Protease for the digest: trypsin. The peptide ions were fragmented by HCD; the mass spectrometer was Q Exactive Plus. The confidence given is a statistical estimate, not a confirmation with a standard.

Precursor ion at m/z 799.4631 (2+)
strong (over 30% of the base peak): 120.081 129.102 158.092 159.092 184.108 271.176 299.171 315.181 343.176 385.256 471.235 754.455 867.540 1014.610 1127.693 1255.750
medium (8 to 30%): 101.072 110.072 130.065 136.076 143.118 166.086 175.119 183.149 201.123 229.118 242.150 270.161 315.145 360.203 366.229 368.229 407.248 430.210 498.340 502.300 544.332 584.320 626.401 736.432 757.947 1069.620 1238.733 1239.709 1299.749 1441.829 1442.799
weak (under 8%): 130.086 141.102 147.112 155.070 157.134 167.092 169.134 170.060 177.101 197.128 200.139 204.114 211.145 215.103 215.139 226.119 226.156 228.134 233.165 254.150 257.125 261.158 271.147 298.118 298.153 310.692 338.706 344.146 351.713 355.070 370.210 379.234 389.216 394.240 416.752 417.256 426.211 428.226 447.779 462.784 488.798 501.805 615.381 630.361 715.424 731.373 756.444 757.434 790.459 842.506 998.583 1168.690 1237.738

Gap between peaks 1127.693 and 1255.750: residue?
The step is 128.057; glutamine (Q) has residue mass 128.059 and matches it.

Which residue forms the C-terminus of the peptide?
R, that is, arginine.

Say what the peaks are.
- 175.12: y(1) +R
- 385.26: y(3) +PI
- 498.34: y(4) +L
- 626.40: y(5) +Q
- 754.46: y(6) +Q
- 867.54: y(7) +L
- 1014.61: y(8) +F
- 1127.69: y(9) +L
- 1255.75: y(10) +Q
- 1441.83: y(11) +W
- 343.18: b(2) +[Carbamidomethyl]-VW
- 471.24: b(3) +Q
- 584.32: b(4) +L
- 158.09: y(1)-NH3
- 271.18: y(2)-NH3
- 368.23: y(3)-NH3
- 1238.73: y(10)-NH3
- 129.10: a(1)
- 315.18: a(2)
- 790.46: prec-H2O(2+)
- 183.15: int LP-CO
- 211.15: int LP
- 233.17: int LF-CO
- 242.15: int QL
- 257.13: int QQ
- 261.16: int LF
- 315.15: int WQ
- 370.21: int LQQ
- 389.22: int QLF
- 428.23: int WQL
- 502.30: int QLFL
- 101.07: imm. Q
- 120.08: imm. F
- 159.09: imm. W

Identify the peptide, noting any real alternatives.
* [Carbamidomethyl]-VWQLFLQQLPIR - good

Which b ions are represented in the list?
b2, b3 and b4.